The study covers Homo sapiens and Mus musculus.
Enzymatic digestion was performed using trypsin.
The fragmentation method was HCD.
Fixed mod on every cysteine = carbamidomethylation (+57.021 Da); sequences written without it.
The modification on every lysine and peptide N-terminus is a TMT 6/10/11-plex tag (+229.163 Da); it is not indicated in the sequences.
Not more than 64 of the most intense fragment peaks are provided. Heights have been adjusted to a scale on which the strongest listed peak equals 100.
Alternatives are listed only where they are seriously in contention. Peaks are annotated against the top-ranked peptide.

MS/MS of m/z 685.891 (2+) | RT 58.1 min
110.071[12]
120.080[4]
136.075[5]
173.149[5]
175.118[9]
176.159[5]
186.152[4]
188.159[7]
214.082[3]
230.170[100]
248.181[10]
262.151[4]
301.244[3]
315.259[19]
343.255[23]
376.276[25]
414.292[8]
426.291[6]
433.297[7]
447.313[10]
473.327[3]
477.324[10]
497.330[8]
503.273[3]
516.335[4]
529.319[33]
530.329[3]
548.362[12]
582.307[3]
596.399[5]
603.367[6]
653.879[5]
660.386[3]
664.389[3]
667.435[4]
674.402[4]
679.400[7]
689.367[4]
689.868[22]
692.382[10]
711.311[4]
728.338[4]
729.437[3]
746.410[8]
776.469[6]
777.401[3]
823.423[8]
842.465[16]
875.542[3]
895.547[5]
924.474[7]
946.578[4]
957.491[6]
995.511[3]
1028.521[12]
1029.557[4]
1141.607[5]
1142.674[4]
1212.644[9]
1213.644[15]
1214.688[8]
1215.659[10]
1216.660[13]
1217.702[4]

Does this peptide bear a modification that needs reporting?
No reportable modification.

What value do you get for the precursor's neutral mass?
1369.767 Da, obtained as 2 × (m/z − 1.00728).

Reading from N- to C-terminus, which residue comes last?
The residue is lysine (K).

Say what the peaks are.
376.276 [y1 +K] | 447.313 [y2 +A] | 548.362 [y3 +T] | 679.400 [y4 +M] | 842.465 [y5 +Y] | 957.491 [y6 +D] | 1028.521 [y7 +A] | 343.255 [b1 +I] | 414.292 [b2 +A] | 529.319 [b3 +D] | 692.382 [b4 +Y] | 823.423 [b5 +M] | 924.474 [b6 +T] | 995.511 [b7 +A] | 315.259 [a1] | 664.389 [a4] | 136.075 [immonium Y] | 230.170 [tag ion]

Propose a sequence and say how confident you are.
IADYMTAK (confidence 0.99)

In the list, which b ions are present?
b1, b2, b3, b4, b5, b6 and b7.

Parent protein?
Pre-mRNA-processing-splicing factor 8 (PRPF8, Q6P2Q9, Homo sapiens), residues 1005 to 1012; it is shared, with other genes numbering 1.

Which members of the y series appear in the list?
y1, y2, y3, y4, y5, y6 and y7.

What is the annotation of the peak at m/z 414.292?
Identity of m/z 414.292: b2 - the first 2 residues (IA), charge 1+.